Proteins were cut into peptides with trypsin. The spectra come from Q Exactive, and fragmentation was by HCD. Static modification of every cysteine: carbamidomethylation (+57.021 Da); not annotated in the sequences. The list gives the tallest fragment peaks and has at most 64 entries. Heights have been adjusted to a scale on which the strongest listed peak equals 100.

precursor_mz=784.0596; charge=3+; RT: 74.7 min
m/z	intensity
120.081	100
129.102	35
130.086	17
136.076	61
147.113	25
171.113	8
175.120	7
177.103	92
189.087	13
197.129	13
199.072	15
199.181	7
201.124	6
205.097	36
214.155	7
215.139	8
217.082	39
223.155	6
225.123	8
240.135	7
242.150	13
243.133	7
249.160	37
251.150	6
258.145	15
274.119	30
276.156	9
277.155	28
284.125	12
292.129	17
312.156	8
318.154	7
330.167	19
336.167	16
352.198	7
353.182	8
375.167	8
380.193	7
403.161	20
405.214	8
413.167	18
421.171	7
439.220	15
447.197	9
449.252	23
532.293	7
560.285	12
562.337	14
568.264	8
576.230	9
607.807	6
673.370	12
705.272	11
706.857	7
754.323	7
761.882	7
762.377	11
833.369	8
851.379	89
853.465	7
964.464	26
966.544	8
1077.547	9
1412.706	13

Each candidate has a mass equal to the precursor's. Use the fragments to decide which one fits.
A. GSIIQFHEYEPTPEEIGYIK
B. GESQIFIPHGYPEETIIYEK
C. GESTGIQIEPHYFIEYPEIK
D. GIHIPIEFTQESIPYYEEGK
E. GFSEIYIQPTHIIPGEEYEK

The answer is E.

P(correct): 0.99
Ions assigned: imm(F) at 120.081, a2+ at 177.103, y7+ at 851.379, imm(Y) at 136.076, SE internal at 217.082, IY-CO internal at 249.160, b2+ at 205.097, y1-H2O+ at 129.102, b3-H2O+ at 274.119, IY internal at 277.155, y8+ at 964.464, y1+ at 147.113, PTHI internal at 449.252, b4-H2O+ at 403.161, SEI internal at 330.167, PGEE internal at 413.167, y1-NH3+ at 130.086, b3+ at 292.129, PTH internal at 336.167, SE-H2O internal at 199.072, y2-H2O+ at 258.145, y3+ at 439.220, PTHII internal at 562.337, SE-CO internal at 189.087, y12+ at 1412.706, IQ internal at 242.150, PGE internal at 284.125, y13-NH3++ at 762.377, PGEEYE internal at 705.272, y2+ at 276.156, y9+ at 1077.547, PGEEY internal at 576.230, y4+ at 568.264, EI-CO internal at 215.139, y7-H2O+ at 833.369, SEI-H2O internal at 312.156, YIQ internal at 405.214, EI-H2O internal at 225.123, THI internal at 352.198, EI internal at 243.133, y12++ at 706.857, PTH-H2O internal at 318.154, IQ-CO internal at 214.155, y13-H2O++ at 761.882, y6+ at 754.323, b4+ at 421.171, HI internal at 251.150, y10++ at 607.807, HI-CO internal at 223.155